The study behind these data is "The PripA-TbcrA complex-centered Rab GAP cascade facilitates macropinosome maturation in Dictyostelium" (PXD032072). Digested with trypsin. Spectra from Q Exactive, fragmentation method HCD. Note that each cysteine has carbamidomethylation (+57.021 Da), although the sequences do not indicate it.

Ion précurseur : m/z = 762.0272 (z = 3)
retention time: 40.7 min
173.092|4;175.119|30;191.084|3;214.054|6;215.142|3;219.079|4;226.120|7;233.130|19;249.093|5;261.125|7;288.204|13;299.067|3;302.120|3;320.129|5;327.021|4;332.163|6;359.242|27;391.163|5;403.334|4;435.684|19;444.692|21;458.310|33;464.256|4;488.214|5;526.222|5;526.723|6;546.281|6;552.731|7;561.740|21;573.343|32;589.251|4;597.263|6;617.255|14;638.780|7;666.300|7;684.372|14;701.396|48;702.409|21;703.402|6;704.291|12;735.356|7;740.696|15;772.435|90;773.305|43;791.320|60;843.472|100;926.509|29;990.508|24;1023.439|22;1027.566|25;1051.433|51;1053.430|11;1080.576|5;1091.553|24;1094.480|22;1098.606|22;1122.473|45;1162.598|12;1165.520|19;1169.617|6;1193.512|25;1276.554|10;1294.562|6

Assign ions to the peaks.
[(175.119, "y1"), (288.204, "y2"), (359.242, "y3"), (458.310, "y4"), (573.343, "y5"), (701.396, "y6"), (772.435, "y7"), (843.472, "y8"), (990.508, "y9"), (1091.553, "y10"), (546.281, "y10^2"), (1162.598, "y11"), (488.214, "b4"), (617.255, "b5"), (704.291, "b6"), (791.320, "b7"), (444.692, "b8^2"), (1051.433, "b9"), (526.222, "b9^2"), (1122.473, "b10"), (561.740, "b10^2"), (1193.512, "b11"), (597.263, "b11^2"), (1294.562, "b12"), (684.372, "y6-NH3"), (926.509, "y9-CH4SO"), (773.305, "b7-H2O"), (435.684, "b8-H2O^2"), (552.731, "b10-H2O^2"), (1276.554, "b12-H2O"), (638.780, "b12-H2O^2"), (1023.439, "a9"), (1094.480, "a10"), (1165.520, "a11"), (740.696, "p-CH4SO^3"), (173.092, "int. AT"), (191.084, "int. M[+15.9949]A-CO"), (219.079, "int. M[+15.9949]A"), (233.130, "int. PY-CO"), (249.093, "int. TM[+15.9949]"), (261.125, "int. PY"), (302.120, "int. ATM[+15.9949]-H2O"), (320.129, "int. ATM[+15.9949]"), (332.163, "int. PYA")]

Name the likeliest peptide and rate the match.
#1 TDRDESSPYAATM[+15.9949]AAQDVALR (confidence 0.99)